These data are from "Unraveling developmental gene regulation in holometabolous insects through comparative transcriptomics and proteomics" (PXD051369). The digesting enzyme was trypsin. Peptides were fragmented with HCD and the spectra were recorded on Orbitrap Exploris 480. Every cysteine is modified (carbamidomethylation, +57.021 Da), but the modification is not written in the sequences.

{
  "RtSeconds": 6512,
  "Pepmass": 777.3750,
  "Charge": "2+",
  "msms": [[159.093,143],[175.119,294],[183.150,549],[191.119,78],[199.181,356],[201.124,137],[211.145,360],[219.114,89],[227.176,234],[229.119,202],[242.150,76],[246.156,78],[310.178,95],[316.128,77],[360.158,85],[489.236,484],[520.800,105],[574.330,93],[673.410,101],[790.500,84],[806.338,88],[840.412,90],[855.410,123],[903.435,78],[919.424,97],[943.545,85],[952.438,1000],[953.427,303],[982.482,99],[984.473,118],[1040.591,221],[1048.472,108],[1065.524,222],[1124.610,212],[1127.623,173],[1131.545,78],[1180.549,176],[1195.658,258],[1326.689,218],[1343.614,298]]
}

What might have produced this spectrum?
PLYDIPWMYEAR
Estimated confidence: very strong

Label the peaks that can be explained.
  159.093 imm. W
  175.119 y1
  183.150 a2
  201.124 internal DI-CO
  211.145 b2
  229.119 internal DI
  246.156 y2
  489.236 b4
  952.438 y7
  1065.524 y8
  1180.549 y9
  1343.614 y10

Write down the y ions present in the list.
y1, y2, y7, y8, y9 and y10.

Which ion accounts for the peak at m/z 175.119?
Identity of m/z 175.119: y1 - the last residue (R), charge 1+.

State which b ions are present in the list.
b2 and b4.

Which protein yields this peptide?
Staphylococcal nuclease domain-containing protein 1 (Tudor-SN, D9N4J4), residues 376 to 387.